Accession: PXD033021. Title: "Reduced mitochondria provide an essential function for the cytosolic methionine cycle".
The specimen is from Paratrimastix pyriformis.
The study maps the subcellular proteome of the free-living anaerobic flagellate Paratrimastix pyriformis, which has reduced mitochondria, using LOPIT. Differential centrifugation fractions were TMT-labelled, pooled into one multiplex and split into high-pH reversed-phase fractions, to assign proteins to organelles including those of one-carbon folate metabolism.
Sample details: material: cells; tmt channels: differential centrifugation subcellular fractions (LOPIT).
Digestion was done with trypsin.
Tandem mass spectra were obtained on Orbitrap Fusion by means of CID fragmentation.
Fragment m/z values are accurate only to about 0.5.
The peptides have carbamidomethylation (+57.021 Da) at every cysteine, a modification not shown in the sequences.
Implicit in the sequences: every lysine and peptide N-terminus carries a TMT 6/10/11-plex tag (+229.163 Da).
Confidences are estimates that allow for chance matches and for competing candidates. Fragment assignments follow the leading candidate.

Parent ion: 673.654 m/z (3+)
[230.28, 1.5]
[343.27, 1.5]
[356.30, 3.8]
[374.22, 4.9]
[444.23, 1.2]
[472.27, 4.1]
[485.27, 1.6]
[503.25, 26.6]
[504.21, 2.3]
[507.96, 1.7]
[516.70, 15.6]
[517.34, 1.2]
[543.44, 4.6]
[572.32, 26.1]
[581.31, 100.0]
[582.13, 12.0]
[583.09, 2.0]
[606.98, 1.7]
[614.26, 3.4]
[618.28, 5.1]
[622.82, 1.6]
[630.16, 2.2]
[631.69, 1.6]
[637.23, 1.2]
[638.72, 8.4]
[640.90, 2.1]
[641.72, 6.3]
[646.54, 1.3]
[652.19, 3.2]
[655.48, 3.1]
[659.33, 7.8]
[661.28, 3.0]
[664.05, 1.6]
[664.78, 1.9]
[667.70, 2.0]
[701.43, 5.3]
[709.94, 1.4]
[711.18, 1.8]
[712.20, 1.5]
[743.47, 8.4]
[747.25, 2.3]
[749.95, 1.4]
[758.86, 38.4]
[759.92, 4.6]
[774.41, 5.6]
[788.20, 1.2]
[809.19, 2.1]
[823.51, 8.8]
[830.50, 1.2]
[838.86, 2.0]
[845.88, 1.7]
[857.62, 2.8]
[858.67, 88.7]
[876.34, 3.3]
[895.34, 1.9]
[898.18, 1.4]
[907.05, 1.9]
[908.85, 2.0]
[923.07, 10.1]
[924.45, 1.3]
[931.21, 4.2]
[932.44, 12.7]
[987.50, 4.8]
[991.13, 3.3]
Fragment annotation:
y3 374.22
y4 503.25
y5 618.28
y6 747.25
y7 876.34
y9^2+ 581.31
y10^2+ 638.72
y13^2+ 774.41
y14^2+ 838.86
b2 472.27
b3 543.44
b4 614.26
b5 743.47
b7 987.50
b10^2+ 701.43
b11^2+ 758.86
b12^2+ 823.51
b13^2+ 858.67
b14^2+ 923.07
y3-H2O 356.30
y8^2+ or y13^3+ 516.70
b8^2+ or y9-H2O^2+ 572.32
y4 13C 504.21
ID: LEAAEDEREEDEAQR - 99%
Modified residues: only the fixed ones
Molecular formula: C78[13C]4H132N23[15N]O35
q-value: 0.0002